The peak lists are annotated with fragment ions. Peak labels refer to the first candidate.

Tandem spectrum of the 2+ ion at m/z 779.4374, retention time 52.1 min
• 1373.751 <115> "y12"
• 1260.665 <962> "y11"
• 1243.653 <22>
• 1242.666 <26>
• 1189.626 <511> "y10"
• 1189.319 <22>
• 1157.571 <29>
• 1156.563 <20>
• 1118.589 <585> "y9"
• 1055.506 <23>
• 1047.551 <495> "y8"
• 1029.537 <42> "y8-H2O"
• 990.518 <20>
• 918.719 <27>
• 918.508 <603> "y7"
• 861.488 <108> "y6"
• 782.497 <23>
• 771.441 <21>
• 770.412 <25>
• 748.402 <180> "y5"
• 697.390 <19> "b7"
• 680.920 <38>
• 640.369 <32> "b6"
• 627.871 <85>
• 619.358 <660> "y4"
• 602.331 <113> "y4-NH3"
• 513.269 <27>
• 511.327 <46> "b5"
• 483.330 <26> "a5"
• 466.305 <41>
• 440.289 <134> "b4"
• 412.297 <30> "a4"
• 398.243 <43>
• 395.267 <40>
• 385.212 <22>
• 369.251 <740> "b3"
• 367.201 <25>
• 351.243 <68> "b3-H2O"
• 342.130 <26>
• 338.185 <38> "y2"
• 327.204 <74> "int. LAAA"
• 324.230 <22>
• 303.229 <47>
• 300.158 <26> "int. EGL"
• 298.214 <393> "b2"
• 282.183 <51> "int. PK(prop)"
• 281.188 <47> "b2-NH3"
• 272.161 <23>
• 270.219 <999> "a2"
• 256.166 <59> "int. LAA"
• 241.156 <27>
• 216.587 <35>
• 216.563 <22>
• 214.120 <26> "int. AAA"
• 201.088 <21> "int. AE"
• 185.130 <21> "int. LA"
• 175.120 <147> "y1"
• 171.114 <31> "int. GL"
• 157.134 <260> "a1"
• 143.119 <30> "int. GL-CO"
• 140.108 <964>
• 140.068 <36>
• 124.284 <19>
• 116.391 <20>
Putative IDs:
1) K(prop)LAAAEGLEPK(prop)YR - fairly confident
Modifications: propionylation on K1 and propionylation on K11 | Monoisotopic mass: 1556.8562 Da | Mass error: +2.6 ppm | Bonds covered: 11 of 12 | Neutral mass: 1556.860 Da | Stretches of unproven order: P10-K11

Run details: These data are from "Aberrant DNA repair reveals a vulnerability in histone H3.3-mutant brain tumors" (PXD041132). The biological material was derived from Homo sapiens. Sample details: strain: U2OS; material: cells (histone gel bands from total extract). Digestion of the proteins employed trypsin. Acquired on Q Exactive HF with HCD.